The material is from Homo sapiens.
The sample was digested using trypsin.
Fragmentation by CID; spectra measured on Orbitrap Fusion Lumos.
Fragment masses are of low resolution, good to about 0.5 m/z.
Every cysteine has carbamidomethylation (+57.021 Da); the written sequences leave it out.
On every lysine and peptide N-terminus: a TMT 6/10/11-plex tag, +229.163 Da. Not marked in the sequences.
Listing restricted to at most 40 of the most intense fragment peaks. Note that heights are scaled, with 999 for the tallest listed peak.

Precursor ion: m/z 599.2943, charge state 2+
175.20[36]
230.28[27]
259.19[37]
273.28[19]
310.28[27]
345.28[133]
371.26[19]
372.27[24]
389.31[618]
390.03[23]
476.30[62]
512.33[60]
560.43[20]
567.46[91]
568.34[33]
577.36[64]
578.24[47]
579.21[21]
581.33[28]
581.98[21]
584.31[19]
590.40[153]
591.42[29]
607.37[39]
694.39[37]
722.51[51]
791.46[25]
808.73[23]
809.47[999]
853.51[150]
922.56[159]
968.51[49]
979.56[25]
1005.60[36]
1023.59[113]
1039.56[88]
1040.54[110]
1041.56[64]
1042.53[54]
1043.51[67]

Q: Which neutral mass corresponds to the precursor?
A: Subtract 1.00728 from the m/z and multiply the result by 2: 1196.574 Da.

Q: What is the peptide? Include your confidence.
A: DMMSDLTR (prob. 99%)

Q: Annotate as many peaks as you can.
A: b5 (809.47); y3 (389.31); b6 (922.56); precursor-H2O++ (590.40); y7 (853.51); b1 (345.28); b7 (1023.59); b2 (476.30); y6 (722.51); b3 (607.37); b4 (694.39); y2-NH3 (259.19); y1 (175.20); b7-H2O (1005.60); b5-H2O (791.46); y3-NH3 (372.27); y3-H2O (371.26)

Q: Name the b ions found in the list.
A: b1, b2, b3, b4, b5, b6 and b7.

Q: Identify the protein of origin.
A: Engulfment and cell motility protein 1 (ELMO1, Q92556), residues 676 to 683.

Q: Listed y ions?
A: y1, y3, y6 and y7.

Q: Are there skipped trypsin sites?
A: No, none.